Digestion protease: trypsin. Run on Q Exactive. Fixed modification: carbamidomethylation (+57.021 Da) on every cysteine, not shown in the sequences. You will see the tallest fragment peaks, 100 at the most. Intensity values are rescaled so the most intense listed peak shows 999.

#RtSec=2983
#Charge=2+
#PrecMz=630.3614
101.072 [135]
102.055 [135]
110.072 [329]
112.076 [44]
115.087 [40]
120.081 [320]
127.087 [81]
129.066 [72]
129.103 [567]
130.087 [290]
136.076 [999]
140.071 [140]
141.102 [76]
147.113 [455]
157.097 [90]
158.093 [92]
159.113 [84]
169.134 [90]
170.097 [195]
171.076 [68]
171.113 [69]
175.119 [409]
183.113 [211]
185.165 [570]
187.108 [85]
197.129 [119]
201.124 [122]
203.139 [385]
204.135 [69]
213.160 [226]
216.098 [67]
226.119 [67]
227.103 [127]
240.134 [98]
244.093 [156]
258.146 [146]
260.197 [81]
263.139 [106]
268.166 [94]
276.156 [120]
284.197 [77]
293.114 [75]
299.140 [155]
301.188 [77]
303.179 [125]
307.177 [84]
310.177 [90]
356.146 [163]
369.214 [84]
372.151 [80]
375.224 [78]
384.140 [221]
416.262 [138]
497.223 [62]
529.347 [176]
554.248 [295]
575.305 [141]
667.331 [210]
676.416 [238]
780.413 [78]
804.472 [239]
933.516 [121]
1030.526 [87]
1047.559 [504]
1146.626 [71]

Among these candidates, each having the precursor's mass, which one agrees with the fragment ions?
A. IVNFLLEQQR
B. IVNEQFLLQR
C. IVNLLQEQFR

B, which is IVNEQFLLQR. Compare the matched b and y ions: 6 for A, 10 for B and 5 for C.

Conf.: confident, 99%
Assignments:
185.165	a(2)
1047.559	y(8)
175.119	y(1)
120.081	F immonium
804.472	y(6)
676.416	y(5)
213.160	b(2)
529.347	y(4)
416.262	y(3)
101.072	Q immonium
102.055	E immonium
303.179	y(2)
933.516	y(7)
158.093	y(1)-17
310.177	b(3)-17
1030.526	y(8)-17
372.151	int NEQ
1146.626	y(9)